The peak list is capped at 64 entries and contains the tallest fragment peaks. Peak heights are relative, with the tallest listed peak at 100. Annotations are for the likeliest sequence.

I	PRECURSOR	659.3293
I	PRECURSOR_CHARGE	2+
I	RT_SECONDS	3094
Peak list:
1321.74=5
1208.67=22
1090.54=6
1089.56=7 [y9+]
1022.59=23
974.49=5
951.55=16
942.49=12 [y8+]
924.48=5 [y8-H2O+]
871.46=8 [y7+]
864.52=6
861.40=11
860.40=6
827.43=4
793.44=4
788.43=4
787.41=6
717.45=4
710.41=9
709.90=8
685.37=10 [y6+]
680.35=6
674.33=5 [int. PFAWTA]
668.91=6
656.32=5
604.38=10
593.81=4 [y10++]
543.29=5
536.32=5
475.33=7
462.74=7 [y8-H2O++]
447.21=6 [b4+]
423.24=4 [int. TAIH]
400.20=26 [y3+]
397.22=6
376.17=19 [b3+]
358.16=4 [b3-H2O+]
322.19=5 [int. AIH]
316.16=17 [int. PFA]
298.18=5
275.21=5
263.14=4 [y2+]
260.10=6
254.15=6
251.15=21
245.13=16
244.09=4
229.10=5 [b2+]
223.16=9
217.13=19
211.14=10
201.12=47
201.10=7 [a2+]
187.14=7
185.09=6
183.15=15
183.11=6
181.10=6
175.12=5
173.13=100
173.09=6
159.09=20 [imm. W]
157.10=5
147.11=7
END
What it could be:
1. MPFAWTAIHLM (99%)
Molecular formula: C63H92N14O13S2; Calculated monoisotopic mass: 1316.6410 Da; Bond coverage: 7 of 10; Source protein: Dedicator of cytokinesis protein 7 (DOCK7, Q96N67); Protein positions: 396-406; Organism: Homo sapiens; Residues whose order the peaks leave open: T6-I8, L10-M11

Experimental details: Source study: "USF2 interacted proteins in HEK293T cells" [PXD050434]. Organism: Homo sapiens. Recorded for this sample: strain: HEK293T; material: cells; genotype: overexpression of GFP-USF2; treatment: GFP-Trap pull-down (bait GFP-USF2); extract: GFP-Trap eluate. Proteins were digested with trypsin. Mass spectrometer: Orbitrap Exploris 240. Fragmentation method: HCD.